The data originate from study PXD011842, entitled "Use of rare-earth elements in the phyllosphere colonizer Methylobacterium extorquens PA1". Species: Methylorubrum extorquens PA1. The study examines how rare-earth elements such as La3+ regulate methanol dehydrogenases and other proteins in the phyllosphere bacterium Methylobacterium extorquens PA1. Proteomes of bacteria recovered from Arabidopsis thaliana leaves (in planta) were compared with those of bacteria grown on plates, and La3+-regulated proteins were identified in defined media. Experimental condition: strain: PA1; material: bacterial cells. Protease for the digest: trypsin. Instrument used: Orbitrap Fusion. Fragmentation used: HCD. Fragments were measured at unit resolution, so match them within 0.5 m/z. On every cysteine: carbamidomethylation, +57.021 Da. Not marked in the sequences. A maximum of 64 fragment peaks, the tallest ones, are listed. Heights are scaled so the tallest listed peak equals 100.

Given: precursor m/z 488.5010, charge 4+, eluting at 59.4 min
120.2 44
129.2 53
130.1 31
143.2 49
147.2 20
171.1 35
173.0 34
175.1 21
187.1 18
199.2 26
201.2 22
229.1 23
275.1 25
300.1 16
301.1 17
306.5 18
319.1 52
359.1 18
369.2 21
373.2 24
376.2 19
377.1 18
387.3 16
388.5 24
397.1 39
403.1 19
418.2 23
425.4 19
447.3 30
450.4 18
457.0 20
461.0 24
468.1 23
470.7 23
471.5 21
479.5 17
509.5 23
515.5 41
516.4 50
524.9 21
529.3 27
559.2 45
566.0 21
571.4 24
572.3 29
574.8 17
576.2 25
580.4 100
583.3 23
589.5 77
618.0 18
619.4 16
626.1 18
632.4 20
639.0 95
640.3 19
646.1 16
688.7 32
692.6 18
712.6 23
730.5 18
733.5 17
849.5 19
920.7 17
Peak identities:
147.2 → y1
397.1 → y3
199.2 → y3++
583.3 → y4
849.5 → y6
524.9 → y8++
589.5 → y9++
639.0 → y10++
688.7 → y11++
376.2 → b3
447.3 → b4
576.2 → b5
516.4 → b9++
129.2 → y1-H2O
359.1 → b3-NH3
120.2 → imm(F)
Best hit: (carb)-FGKAEVVEQAHEWHLK 0.85 / something unlisted 0.15
Modifications: carbamylation on the N-terminus | Molecular formula: C89H131N25O25 | Calculated mass: 1949.9748 Da | Cleavages seen: 11 of 15 | Observed mass: 1949.975 Da | Stretches of unproven order: F1-K3, H11-E12, H14-L15